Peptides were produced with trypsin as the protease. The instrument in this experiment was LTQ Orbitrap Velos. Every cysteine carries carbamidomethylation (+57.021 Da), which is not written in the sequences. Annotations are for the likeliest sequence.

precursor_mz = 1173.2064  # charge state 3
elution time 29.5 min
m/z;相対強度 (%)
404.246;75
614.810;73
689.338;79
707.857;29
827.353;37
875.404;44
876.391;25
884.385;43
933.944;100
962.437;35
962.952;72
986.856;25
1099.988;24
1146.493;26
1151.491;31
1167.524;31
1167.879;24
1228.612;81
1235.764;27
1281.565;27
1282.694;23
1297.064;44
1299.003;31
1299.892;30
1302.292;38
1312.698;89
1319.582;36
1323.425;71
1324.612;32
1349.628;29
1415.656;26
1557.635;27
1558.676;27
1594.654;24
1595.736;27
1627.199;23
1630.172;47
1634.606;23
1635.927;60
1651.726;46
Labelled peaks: 404.246 -> y4, 689.338 -> y7, 875.404 -> y9, 1228.612 -> y13, 614.810 -> y13++, 933.944 -> y20++, 962.437 -> y21++, 1099.988 -> y24++, 827.353 -> b9, 884.385 -> b10, 1151.491 -> b13, 1319.582 -> b15, 1651.726 -> b19, 876.391 -> y19-H2O++, 1167.524 -> p-NH3+++
Assignment: GAP(ox)GDRGEAGPP(ox)GPAGFAGPP(ox)GADGQPGAKGEP(ox)GDTGVK - 35%
Precursor neutral mass: 3516.597 Da